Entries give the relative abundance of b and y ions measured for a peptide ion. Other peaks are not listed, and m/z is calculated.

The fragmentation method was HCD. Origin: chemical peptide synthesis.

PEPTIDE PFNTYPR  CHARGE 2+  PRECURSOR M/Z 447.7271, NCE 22
```
peak 650.326 100 "y5"
peak 797.394 55 "y6"
peak 245.128 33 "b2"
peak 536.283 20 "y4"
peak 359.171 11 "b3"
peak 435.235 10 "y3"
peak 272.172 8 "y2"
peak 460.219 4 "b4"
peak 399.201 2 "y6(2+)"
peak 623.282 2 "b5"
peak 175.119 2 "y1"
```

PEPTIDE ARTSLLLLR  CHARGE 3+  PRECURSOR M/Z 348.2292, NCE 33
```
peak 401.287 100 "y3"
peak 175.119 85 "y1"
peak 529.309 62 "b5"
peak 288.203 58 "y2"
peak 416.225 53 "b4"
peak 514.371 35 "y4"
peak 228.146 12 "b2"
```

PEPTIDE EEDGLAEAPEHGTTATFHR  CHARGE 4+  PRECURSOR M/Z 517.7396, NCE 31
```
peak 662.823 100 "y12(2+)"
peak 627.305 100 "y11(2+)"
peak 762.863 53 "y14(2+)"
peak 727.345 42 "y13(2+)"
peak 514.257 39 "y9(2+)"
peak 418.539 28 "y11(3+)"
peak 442.218 26 "y12(3+)"
peak 508.911 21 "y14(3+)"
peak 459.246 21 "y3"
peak 560.294 21 "y4"
peak 890.448 15 "y8"
peak 312.178 11 "y2"
peak 175.119 11 "y1"
peak 259.092 11 "b2"
peak 631.331 11 "y5"
peak 280.651 11 "y4(2+)"
peak 732.379 8 "y6"
peak 578.778 5 "y10(2+)"
peak 544.225 5 "b5"
peak 833.426 5 "y7"
peak 445.728 4 "y8(2+)"
peak 485.232 4 "y13(3+)"
peak 1027.507 3 "y9"
peak 316.169 3 "y5(2+)"
peak 366.693 3 "y6(2+)"
peak 819.405 3 "y15(2+)"
peak 431.141 3 "b4"
peak 615.262 2 "b6"
peak 230.127 2 "y3(2+)"
```

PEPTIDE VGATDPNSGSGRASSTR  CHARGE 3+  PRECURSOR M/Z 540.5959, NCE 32
```
peak 588.789 100 "y12(2+)"
peak 760.856 34 "y16(2+)"
peak 696.827 16 "y14(2+)"
peak 646.303 14 "y13(2+)"
peak 732.345 11 "y15(2+)"
peak 157.097 10 "b2"
peak 228.134 4 "b3"
peak 540.263 3 "y11(2+)"
peak 483.242 2 "y10(2+)"
peak 444.209 2 "b5"
peak 439.726 1 "y9(2+)"
peak 175.119 1 "y1"
peak 329.182 1 "b4"
peak 723.334 1 "b16(2+)"
peak 541.262 1 "b6"
peak 521.268 1 "y5"
peak 411.215 1 "y8(2+)"
peak 367.699 1 "y7(2+)"
peak 450.231 1 "y4"
peak 276.167 1 "y2"
peak 677.369 1 "y6"
peak 629.295 1 "b14(2+)"
peak 363.199 1 "y3"
peak 734.390 1 "y7"
```